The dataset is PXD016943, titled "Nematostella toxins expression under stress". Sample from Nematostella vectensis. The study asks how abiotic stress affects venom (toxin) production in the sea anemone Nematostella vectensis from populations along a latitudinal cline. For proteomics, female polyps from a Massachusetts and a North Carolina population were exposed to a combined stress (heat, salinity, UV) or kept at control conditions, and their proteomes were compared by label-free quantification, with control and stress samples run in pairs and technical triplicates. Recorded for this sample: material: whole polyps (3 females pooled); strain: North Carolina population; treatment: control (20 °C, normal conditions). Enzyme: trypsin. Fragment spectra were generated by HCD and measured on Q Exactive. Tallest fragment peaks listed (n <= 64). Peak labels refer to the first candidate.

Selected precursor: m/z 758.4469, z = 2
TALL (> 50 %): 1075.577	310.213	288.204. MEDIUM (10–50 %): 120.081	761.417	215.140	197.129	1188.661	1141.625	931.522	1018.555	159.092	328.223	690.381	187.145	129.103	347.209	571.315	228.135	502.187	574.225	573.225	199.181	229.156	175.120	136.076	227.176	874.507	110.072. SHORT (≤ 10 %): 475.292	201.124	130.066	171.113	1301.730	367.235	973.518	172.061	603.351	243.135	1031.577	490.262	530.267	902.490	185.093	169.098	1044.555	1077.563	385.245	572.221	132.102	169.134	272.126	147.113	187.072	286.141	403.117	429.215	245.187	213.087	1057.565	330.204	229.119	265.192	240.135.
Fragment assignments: y1 +R = 175.120, y2 +I = 288.204, y4 +SD = 490.262, y5 +I = 603.351, y6 +S = 690.381, y7 +A = 761.417, y8 +L = 874.507, y9 +G = 931.522, y10 +S = 1018.555, y11 +G = 1075.577, y12 +L = 1188.661, b2 +LT = 215.140, b3 +L = 328.223, y11-H2O = 1057.565, b2-H2O = 197.129, b3-H2O = 310.213, a2 = 187.145, int(LG) = 171.113, int(LL-CO) = 199.181, int(SI) = 201.124, int(LL) = 227.176, int(DI) = 229.119, int(TLLG) = 385.245
Suggested sequence: LTLLGSGLASISDIR - 0.99
Chemical formula: C66H118N18O22
Theoretical neutral mass: 1514.8668 Da
Mass error: +8.2 ppm
Intensity explained: 58%
Backbone bonds with an ion: 12 of 14
Source protein: VWFA domain-containing protein (NEMVEDRAFT_v1g242423, A7S2L7)
Protein positions: 263-277
Species: Nematostella vectensis
Residues the ladder does not order: L1-T2, S12-D13